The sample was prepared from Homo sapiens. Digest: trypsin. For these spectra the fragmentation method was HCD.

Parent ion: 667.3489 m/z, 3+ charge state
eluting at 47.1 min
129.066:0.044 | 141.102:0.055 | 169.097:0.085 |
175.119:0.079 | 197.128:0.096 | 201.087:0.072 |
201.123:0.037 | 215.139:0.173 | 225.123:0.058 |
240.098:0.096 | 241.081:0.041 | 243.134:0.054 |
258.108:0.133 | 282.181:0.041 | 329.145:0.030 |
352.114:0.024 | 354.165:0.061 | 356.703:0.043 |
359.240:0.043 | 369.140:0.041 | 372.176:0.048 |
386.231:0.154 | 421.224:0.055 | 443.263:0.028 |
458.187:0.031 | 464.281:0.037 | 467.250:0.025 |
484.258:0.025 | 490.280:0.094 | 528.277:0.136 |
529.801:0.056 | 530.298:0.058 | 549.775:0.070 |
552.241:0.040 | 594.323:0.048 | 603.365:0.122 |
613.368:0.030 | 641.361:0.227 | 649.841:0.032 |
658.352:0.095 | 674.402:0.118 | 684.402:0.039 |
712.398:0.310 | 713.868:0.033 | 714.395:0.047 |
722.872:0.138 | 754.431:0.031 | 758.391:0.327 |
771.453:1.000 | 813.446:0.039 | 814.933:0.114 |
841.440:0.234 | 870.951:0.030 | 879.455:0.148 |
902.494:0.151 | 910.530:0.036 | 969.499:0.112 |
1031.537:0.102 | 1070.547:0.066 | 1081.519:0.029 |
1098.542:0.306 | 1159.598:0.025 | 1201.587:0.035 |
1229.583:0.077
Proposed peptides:
* REIEIAEQEMPALMALR, probability 99%
Bonds covered: 12 of 16
Species: Homo sapiens
Precursor neutral mass: 1999.025 Da
Residues whose order the peaks leave open: R1-E4, A15-L16
Ions assigned: internal PA-CO at 141.102 | internal PA at 169.097 | y1 at 175.119 | internal AE at 201.087 | internal EI-CO at 215.139 | internal EI-H2O at 225.123 | internal EQ-H2O at 240.098 | internal EI at 243.134 | internal EQ at 258.108 | internal PAL at 282.181 | internal AEQ at 329.145 | internal EIE-H2O at 354.165 | b6 2+ at 356.703 | y3 at 359.240 | internal EIE at 372.176 | y7 2+ at 386.231 | b7 2+ at 421.224 | internal AEQE at 458.187 | internal PALMA at 484.258 | y4 at 490.280 | b4 at 528.277 | b9 2+ at 549.775 | y5 at 603.365 | a5 at 613.368 | b5 at 641.361 | y6 at 674.402 | a6 at 684.402 | b6 at 712.398 | y7-NH3 at 754.431 | y7 at 771.453 | a7 at 813.446 | b7 at 841.440 | y8 at 902.494 | b8 at 969.499 | y9 at 1031.537 | a9 at 1070.547 | b9-NH3 at 1081.519 | b9 at 1098.542 | y10 at 1159.598 | a10 at 1201.587 | b10 at 1229.583